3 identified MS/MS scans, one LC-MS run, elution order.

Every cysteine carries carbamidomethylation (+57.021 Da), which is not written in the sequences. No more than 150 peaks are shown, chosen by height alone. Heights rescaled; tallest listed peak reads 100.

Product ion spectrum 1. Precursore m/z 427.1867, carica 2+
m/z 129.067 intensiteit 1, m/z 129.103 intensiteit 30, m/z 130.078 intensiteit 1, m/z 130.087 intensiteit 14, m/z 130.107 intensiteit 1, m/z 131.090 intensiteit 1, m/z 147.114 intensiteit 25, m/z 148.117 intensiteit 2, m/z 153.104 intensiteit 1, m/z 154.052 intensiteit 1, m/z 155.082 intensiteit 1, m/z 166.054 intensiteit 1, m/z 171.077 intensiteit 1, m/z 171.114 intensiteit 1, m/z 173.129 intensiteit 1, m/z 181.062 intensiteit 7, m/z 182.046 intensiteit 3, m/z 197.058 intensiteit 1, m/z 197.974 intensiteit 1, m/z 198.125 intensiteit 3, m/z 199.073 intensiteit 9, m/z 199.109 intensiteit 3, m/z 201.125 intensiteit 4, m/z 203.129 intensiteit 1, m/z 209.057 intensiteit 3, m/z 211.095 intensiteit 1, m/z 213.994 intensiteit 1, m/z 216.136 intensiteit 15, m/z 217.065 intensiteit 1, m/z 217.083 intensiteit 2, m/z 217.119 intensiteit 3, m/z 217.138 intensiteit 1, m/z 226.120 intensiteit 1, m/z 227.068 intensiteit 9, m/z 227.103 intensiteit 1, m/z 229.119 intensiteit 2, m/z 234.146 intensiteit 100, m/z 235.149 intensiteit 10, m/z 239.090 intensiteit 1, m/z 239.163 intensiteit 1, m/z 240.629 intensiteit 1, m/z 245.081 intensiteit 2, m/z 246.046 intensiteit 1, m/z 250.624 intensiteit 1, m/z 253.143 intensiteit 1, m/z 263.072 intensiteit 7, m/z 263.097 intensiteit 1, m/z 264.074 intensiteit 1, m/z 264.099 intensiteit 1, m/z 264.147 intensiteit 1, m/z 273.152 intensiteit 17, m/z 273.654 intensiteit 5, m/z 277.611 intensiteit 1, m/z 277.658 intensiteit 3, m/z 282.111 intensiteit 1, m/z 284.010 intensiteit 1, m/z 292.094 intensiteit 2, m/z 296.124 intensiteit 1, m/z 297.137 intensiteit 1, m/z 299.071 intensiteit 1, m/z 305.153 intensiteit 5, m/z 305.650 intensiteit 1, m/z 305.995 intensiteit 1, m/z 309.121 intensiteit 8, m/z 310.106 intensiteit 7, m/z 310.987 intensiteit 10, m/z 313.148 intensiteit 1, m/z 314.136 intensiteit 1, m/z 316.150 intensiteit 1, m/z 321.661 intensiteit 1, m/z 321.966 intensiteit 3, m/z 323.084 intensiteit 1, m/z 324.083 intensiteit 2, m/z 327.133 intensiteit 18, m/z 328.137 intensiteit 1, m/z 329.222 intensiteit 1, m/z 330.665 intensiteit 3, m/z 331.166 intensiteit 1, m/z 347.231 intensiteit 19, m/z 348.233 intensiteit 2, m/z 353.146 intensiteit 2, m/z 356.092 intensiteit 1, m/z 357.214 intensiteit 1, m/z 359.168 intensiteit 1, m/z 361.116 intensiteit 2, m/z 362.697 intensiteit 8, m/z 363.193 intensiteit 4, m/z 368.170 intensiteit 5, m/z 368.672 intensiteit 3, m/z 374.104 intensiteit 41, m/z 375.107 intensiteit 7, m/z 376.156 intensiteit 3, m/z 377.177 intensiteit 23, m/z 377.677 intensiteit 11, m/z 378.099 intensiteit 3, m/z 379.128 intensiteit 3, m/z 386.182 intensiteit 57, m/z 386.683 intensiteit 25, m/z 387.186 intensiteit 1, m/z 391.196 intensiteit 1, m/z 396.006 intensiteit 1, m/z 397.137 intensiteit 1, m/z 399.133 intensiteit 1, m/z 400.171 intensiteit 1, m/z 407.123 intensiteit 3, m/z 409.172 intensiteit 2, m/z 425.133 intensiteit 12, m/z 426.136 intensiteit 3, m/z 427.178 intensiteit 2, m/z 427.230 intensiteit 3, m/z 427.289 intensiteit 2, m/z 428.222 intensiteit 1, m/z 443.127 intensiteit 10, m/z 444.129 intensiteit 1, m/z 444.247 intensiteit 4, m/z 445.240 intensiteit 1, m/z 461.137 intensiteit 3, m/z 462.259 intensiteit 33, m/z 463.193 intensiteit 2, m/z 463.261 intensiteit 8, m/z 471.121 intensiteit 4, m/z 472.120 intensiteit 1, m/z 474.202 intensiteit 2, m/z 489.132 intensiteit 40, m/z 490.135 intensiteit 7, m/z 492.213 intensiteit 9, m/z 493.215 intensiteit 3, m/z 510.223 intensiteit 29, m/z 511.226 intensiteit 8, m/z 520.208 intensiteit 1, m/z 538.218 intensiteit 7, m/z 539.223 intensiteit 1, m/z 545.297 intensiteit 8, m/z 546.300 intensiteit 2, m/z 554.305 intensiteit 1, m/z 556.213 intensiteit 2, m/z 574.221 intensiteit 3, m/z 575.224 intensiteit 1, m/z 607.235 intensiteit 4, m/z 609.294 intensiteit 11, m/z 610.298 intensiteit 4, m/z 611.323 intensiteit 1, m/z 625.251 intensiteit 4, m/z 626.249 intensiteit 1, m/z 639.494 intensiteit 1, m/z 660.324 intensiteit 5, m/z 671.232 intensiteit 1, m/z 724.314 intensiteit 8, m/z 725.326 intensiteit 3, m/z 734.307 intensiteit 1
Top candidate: EDM[Oxidation]DISK
ID confidence: 0.99
Mass error: +6.3 ppm
Organism: Homo sapiens
Assigned peaks: 129.10: y1-H2O; 130.09: y1-NH3; 130.11: y1-H2O+i; 131.09: y1-NH3+i; 147.11: y1; 148.12: y1+i; 173.13: IS-CO internal; 201.13: IS internal; 216.14: y2-H2O; 217.08: a2; 217.12: y2-NH3; 227.07: b2-H2O; 229.12: DI internal; 234.15: y2; 235.15: y2+i; 245.08: b2; 263.07: DM[Oxidation] internal; 264.07: DM[Oxidation] internal+i; 273.15: y5-CH4SO^2; 273.65: y5-CH4SO^2+i; 305.15: y5^2; 316.15: DIS internal; 329.22: y3-H2O; 347.23: y3; 348.23: y3+i; 374.10: b3-H2O; 375.11: b3-H2O+i; 376.16: M[Oxidation]DI internal; 378.10: DM[Oxidation]D internal; 444.25: y4-H2O; 462.26: y4; 463.26: y4+i; 489.13: b4-H2O; 490.14: b4-H2O+i; 545.30: y5-CH4SO; 546.30: y5-CH4SO+i; 609.29: y5; 610.30: y5+i; 660.32: y6-CH4SO

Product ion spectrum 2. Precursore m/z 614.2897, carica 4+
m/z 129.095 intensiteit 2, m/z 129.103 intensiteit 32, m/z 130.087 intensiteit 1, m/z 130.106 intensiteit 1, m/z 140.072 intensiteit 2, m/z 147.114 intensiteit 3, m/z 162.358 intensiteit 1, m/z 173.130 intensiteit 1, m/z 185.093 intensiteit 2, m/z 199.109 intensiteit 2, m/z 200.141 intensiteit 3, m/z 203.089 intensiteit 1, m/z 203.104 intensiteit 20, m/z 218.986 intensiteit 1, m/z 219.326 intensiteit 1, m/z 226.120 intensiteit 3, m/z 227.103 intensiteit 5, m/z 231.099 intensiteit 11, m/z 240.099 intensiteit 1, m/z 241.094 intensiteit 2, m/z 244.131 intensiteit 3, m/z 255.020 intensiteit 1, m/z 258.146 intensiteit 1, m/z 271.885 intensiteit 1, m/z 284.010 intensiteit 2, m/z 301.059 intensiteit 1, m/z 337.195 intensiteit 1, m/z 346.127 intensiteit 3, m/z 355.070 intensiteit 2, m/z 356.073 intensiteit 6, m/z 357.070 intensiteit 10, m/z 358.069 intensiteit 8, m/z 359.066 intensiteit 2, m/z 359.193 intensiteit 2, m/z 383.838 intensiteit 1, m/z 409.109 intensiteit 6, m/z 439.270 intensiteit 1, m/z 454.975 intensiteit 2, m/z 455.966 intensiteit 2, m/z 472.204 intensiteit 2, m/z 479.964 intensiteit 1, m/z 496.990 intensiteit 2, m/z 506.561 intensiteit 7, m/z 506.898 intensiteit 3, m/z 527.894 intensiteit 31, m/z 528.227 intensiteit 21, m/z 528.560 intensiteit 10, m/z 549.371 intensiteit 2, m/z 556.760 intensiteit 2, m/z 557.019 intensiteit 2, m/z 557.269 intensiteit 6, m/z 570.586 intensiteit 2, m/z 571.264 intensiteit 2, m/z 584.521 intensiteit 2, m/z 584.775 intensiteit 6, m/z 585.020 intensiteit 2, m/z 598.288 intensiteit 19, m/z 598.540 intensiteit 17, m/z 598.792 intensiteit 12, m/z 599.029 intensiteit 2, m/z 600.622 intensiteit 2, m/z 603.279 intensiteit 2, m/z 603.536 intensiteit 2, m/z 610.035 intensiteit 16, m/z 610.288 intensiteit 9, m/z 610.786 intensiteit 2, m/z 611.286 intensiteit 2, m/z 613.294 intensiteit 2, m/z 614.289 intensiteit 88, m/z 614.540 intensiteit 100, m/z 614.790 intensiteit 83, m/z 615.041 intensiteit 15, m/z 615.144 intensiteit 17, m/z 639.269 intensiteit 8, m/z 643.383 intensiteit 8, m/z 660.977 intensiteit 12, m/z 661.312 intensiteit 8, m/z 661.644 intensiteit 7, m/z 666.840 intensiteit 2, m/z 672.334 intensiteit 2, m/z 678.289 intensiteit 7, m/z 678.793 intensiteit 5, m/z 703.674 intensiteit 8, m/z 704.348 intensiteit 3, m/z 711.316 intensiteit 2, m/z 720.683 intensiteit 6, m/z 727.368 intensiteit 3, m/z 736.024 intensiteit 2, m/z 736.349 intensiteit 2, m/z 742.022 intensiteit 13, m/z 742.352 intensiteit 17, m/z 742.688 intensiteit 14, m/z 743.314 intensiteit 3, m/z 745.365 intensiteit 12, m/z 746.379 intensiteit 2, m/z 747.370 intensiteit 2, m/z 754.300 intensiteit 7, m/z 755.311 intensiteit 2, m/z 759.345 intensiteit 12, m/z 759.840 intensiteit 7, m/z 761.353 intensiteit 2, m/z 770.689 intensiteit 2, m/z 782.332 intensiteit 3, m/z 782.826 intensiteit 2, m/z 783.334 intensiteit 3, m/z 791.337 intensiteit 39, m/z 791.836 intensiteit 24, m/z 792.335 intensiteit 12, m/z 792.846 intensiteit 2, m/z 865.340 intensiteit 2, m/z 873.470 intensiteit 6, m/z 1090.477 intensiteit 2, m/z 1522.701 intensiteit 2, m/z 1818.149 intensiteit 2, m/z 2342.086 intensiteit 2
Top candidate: TEDKSLAKPETDKEQDSEM[Oxidation]EK
ID confidence: 0.90
Mass error: +7.4 ppm
Organism: Homo sapiens
Assigned peaks: 129.10: y1-H2O; 130.09: y1-NH3; 130.11: y1-H2O+i; 147.11: y1; 199.11: PE-CO internal; 200.14: AK internal; 203.10: a2; 227.10: PE internal; 231.10: b2; 244.13: DK internal; 258.15: y2-H2O; 346.13: b3; 359.19: y3-CH4SO; 527.89: y13^3; 528.23: y13^3+i; 528.56: y13^3+2i; 570.59: y14^3; 598.29: precursor-CH4SO^4; 598.54: precursor-CH4SO^4+i; 598.79: precursor-CH4SO^4+2i; 610.04: precursor-NH3^4; 610.29: precursor-NH3^4+i; 614.29: precursor^4; 614.54: precursor^4+i; 614.79: precursor^4+2i; 615.04: precursor^4+3i; 639.27: y5; 660.98: y17^3; 661.31: y17^3+i; 661.64: y17^3+2i; 678.29: y11^2; 678.79: y11^2+i; 703.67: y18^3; 727.37: b7-H2O; 742.02: y19^3; 742.35: y19^3+i; 742.69: y19^3+2i; 754.30: y6; 782.33: y13-H2O^2; 791.34: y13^2; 791.84: y13^2+i; 792.34: y13^2+2i; 873.47: b8

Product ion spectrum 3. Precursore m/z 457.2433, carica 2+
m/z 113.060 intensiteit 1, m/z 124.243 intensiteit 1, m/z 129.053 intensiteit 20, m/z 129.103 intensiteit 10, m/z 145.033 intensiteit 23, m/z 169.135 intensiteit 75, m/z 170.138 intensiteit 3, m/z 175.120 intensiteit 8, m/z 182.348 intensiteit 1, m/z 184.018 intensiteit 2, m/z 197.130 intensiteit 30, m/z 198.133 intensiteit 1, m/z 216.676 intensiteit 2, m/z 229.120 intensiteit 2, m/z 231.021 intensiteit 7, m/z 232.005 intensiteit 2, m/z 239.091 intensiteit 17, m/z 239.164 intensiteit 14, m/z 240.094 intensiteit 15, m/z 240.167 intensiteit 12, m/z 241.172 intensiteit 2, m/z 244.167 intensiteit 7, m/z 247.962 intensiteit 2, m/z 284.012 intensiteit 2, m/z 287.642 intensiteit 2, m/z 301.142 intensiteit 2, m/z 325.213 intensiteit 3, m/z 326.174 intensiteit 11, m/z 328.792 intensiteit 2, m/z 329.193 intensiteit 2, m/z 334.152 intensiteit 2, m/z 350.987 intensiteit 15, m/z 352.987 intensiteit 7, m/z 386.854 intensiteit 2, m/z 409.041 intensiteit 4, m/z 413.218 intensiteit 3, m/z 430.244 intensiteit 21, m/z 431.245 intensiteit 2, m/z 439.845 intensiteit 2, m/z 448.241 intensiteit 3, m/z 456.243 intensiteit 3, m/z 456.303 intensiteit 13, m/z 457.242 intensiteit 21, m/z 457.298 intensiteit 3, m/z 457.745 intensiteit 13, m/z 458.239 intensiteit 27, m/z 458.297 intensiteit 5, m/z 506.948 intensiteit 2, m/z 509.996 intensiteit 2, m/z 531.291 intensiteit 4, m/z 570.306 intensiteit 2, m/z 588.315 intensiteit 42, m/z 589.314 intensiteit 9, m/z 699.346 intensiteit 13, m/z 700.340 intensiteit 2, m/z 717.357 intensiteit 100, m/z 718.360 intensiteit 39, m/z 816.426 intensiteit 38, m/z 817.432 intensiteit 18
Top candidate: PVEGTPASR
ID confidence: 0.99
Mass error: +6.1 ppm
Organism: Homo sapiens
Assigned peaks: 169.14: a2; 170.14: a2+i; 175.12: y1; 197.13: b2; 198.13: b2+i; 229.12: VE internal; 326.17: b3; 413.22: y4-NH3; 430.24: y4; 431.25: y4+i; 448.24: precursor-H2O^2; 457.24: precursor^2; 457.75: precursor^2+i; 531.29: y5; 570.31: y6-H2O; 588.32: y6; 589.31: y6+i; 699.35: y7-H2O; 717.36: y7; 718.36: y7+i; 816.43: y8; 817.43: y8+i

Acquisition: The sample was taken from Homo sapiens. Digestion: trypsin. Fragmented by HCD.